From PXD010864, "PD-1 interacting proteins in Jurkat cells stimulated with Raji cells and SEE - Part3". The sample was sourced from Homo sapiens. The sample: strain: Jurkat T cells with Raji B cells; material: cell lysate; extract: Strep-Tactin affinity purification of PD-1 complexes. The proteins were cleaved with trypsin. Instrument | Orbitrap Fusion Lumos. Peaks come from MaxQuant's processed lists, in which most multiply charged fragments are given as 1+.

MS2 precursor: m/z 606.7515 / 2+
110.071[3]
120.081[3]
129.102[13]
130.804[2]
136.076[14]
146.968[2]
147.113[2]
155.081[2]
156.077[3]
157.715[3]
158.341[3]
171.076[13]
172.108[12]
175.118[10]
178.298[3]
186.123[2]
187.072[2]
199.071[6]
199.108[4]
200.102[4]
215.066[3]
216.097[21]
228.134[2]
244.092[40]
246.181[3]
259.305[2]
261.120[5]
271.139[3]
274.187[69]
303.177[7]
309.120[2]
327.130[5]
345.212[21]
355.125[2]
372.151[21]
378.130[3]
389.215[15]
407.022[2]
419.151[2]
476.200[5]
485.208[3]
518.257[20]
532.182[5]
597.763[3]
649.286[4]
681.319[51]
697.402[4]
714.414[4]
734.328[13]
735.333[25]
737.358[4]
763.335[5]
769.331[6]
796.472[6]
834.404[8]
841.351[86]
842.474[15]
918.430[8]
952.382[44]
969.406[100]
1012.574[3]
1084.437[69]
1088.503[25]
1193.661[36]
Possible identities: {"[+57.0215]-ADQC[+57.0215]YEDVR": "80%", "something else": "20%"}
Fragment ions:
- 136.076: imm(Y)
- 175.118: y1
- 216.097: a2
- 244.092: b2
- 274.187: y2
- 355.125: b3-NH3
- 372.151: b3
- 389.215: y3
- 476.200: y7-H2O²⁺
- 485.208: y7²⁺
- 518.257: y4
- 532.182: b4
- 681.319: y5
- 841.351: y6
- 952.382: y7-NH3
- 969.406: y7
- 1084.437: y8